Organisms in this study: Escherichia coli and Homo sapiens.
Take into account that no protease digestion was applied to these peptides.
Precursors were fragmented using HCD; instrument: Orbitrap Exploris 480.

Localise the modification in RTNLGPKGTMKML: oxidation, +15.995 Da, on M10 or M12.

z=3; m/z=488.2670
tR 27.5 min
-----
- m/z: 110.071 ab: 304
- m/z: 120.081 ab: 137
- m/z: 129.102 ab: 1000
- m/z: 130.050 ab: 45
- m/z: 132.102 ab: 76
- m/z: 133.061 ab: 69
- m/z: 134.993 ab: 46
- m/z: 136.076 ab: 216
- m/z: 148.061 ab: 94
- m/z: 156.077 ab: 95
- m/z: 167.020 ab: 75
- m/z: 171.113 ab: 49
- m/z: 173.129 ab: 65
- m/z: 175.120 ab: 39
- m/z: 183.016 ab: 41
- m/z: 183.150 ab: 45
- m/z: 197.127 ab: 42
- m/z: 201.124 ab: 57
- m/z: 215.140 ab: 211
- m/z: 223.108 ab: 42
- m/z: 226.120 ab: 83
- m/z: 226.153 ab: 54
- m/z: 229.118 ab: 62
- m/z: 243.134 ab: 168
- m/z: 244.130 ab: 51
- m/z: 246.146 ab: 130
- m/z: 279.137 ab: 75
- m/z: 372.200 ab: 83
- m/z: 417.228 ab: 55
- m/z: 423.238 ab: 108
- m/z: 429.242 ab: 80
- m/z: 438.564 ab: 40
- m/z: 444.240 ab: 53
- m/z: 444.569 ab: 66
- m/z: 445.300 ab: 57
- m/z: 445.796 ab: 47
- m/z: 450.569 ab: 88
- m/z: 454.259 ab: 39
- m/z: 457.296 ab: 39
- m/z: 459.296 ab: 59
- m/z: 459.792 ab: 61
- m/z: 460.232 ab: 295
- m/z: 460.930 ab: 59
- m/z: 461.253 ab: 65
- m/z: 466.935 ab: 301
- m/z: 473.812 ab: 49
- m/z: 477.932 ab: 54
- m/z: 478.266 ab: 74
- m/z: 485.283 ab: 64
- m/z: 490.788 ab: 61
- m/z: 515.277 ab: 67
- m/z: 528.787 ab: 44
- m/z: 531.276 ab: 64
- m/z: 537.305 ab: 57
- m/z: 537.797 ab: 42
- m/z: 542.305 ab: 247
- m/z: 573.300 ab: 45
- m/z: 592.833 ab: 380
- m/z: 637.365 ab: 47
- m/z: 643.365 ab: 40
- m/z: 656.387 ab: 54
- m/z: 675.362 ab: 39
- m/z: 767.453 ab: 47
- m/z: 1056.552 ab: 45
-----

M12 is the modified position, so the peptide reads RTNLGPKGTMKM(ox)L. Judged by y2 at 279.137, b10++ at 528.787 and b11++ at 592.833, the fit is to M12 and not to M10.

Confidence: secure
Explained peaks:
132.102: y1
279.137: y2
461.253: y8++
372.200: b3
485.283: b4
542.305: b5
767.453: b7
528.787: b10++
592.833: b11++
215.140: y2-CH4SO
454.259: b9-H2O++
466.935: precursor-CH4SO+++